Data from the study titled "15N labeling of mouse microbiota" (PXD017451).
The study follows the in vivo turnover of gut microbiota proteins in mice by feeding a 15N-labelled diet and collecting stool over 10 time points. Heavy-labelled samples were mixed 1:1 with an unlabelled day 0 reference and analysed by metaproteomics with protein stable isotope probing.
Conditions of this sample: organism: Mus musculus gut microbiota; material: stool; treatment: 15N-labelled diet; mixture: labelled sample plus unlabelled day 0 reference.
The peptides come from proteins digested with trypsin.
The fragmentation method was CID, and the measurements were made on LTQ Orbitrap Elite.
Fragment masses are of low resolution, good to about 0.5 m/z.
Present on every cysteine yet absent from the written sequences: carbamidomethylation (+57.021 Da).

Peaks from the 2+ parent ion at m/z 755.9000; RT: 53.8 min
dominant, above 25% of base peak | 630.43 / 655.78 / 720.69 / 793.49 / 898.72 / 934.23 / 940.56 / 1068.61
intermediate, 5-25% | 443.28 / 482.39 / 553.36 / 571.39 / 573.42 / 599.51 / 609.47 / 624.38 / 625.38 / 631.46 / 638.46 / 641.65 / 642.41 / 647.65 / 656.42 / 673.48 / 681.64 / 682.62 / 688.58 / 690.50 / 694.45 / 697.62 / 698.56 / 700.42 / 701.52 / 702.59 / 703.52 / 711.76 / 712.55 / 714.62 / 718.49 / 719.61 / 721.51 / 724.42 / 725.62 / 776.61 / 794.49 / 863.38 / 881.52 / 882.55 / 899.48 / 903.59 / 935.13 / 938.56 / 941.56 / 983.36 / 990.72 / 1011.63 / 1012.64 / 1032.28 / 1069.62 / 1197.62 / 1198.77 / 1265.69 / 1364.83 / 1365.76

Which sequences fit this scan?
1. SIIEGAFYGNNVVK: 99%

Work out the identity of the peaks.
b4 (443.28), b5-H2O (482.39), b6-H2O (553.36), b6 (571.39), y5 (573.42), y11^2+ (599.51), y6 (630.43), y6 M+1 (631.46), y12^2+ (655.78), a7 (690.50), b7-H2O (700.42), b7-H2O M+1 (701.52), b7 (718.49), y7 (793.49), y7 M+1 (794.49), b8 (881.52), b8 M+1 (882.55), b9 (938.56), y8 (940.56), y8 M+1 (941.56), y9 (1011.63), y9 M+1 (1012.64), y10 (1068.61), y10 M+1 (1069.62), y11 (1197.62), y11 M+1 (1198.77), b12 (1265.69), b13 (1364.83), b13 M+1 (1365.76)